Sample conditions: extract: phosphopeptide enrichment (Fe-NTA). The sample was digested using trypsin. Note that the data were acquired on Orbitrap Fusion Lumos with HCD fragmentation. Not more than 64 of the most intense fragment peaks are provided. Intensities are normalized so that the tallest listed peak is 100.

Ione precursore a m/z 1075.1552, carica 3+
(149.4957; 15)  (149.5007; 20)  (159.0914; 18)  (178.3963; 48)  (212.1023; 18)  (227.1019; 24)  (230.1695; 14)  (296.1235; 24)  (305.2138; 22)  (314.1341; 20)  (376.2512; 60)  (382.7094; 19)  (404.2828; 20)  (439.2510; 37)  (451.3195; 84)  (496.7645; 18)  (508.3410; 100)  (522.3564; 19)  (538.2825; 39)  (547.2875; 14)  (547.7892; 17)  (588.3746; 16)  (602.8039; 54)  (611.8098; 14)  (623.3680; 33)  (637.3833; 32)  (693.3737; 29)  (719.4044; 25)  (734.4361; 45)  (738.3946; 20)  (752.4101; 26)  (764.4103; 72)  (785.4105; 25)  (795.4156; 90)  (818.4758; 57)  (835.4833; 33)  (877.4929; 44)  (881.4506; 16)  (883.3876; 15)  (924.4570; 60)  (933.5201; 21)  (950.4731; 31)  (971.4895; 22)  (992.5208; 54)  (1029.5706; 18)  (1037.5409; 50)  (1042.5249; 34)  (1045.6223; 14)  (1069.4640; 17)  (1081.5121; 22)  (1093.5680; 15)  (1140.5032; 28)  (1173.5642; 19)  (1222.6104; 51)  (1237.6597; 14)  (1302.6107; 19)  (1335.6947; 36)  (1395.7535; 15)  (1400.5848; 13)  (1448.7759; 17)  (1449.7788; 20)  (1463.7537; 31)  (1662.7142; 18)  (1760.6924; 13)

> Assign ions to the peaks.
y1 +K[+304.2071] (451.3195); y2 +G (508.3410); y3 +D (623.3680); y4 +D (738.3946); y5 +G (795.4156); y6 +E (924.4570); y7 +L (1037.5409); y9 +SL (1237.6597); y11 +PE (1463.7537); b1 +[+304.2071]-A (376.2512); b5 (883.3876); b6 +W (1069.4640); b7 +A (1140.5032); b9 +ME (1400.5848); b13 (1760.6924); b5-H3PO4 (785.4105); b6-H3PO4 (971.4895); b7-H3PO4 (1042.5249); b8-H3PO4 (1173.5642); b9-H3PO4 (1302.6107); b13-H3PO4 (1662.7142); PE internal (227.1019); PES-H2O internal (296.1235); PES internal (314.1341); imm(W) (159.0914); whole tag (305.2138)

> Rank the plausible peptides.
1) [+304.2071]-APS[+79.9663]ENWAMEGGMDPESLLEGDDGK[+304.2071] 0.99